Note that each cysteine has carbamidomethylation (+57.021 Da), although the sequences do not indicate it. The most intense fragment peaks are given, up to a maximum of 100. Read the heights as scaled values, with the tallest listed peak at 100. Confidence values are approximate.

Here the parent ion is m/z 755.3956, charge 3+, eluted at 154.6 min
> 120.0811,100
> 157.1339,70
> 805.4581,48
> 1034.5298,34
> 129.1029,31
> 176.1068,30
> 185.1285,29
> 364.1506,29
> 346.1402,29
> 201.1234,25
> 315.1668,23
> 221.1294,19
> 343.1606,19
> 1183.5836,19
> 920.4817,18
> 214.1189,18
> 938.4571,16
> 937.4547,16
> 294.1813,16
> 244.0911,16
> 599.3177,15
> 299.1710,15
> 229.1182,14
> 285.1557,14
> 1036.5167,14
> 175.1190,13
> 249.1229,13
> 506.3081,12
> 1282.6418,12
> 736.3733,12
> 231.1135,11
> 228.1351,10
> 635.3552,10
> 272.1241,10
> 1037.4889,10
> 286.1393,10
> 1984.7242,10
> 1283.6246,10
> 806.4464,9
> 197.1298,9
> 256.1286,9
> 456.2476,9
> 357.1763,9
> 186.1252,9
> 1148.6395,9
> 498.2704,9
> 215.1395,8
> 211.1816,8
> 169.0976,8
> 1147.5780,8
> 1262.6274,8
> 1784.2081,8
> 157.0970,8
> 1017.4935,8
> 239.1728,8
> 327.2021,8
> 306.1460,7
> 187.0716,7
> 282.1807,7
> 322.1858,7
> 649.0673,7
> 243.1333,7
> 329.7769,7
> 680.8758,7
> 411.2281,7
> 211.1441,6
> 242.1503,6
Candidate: ALGGVELADGVVFVSNHTGFFK
Probability correct: 99%
Runners-up: none in contention
Calculated mass: 2263.1637 Da
Explained intensity: 48%
Backbone bonds with an ion: 12 of 21
From protein: Plasmid-related membrane protein (PMI2454, B4EWS1)
Residues: 283-304
Annotation: y2+ at 294.1813 | y3++ at 221.1294 | y4+ at 498.2704 | y5+ at 599.3177 | y6+ at 736.3733 | y8+ at 937.4547 | y9+ at 1036.5167 | y10+ at 1183.5836 | y11+ at 1282.6418 | b2+ at 185.1285 | b3+ at 242.1503 | b4+ at 299.1710 | y1-H2O+ at 129.1029 | a2+ at 157.1339 | int(GGV) at 214.1189 | int(LGG) at 228.1351 | int(ADG) at 244.0911 | int(DGV) at 272.1241 | int(GVE) at 286.1393 | int(TGF) at 306.1460 | int(LGGV) at 327.2021 | int(GGVE) at 343.1606 | int(LADG) at 357.1763 | imm(F) at 120.0811 | y8+ isotope at 938.4571

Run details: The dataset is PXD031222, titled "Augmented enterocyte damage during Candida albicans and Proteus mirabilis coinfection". Organisms in this study: Candida albicans and Proteus mirabilis HI4320. Sample details: strain: HI4320; medium: KBM cell culture medium; treatment: none (unconditioned medium); time: 5 h. The digest was prepared with trypsin. The measurements were made on Q Exactive HF.